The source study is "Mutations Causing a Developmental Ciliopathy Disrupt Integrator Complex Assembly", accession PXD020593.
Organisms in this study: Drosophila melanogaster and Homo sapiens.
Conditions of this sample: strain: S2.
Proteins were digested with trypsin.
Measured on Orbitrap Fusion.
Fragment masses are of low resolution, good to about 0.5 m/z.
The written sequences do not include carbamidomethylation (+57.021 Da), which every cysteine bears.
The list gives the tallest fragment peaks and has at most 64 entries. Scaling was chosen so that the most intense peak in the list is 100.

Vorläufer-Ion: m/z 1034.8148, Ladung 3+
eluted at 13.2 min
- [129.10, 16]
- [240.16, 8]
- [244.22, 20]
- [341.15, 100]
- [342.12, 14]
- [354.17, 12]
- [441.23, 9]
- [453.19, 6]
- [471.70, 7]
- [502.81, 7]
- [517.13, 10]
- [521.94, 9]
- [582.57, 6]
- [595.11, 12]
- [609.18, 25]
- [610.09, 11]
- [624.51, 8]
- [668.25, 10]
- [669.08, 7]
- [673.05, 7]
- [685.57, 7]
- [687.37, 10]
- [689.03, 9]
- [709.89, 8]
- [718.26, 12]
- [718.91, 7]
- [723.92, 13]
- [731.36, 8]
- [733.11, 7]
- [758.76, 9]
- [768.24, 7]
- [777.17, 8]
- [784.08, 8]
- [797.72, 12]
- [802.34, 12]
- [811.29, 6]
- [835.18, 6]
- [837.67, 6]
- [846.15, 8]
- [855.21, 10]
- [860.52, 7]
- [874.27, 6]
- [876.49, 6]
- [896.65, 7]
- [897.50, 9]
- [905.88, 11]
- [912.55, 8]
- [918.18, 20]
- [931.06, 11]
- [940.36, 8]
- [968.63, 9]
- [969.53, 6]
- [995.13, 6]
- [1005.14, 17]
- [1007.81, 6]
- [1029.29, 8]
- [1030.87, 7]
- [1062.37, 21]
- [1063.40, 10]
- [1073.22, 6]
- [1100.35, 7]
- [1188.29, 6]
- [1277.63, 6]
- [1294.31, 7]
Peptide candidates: {"SPQKPAPPADQASTSSASTSGSGSGSSSMQPPK": "99%"}
PTMs: none
Chemical formula: C125H204N38O52S
Matched intensity: 47%
Cleavages seen: 12 of 32
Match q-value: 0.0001
Species: Drosophila melanogaster
Neutral mass: 3101.423 Da
Ion assignments:
mz,ion
341.15,y3
609.18,b6
1062.37,y11
244.22,y2
918.18,y9
1005.14,y10
129.10,y1-H2O
802.34,b17-H2O++
610.09,b6 13C
931.06,y30+++
687.37,y6
1063.40,y11 13C
441.23,b4
968.63,b21-H2O++
689.03,b14++
940.36,b20-NH3++ or b20-H2O++
777.17,y17++
874.27,b9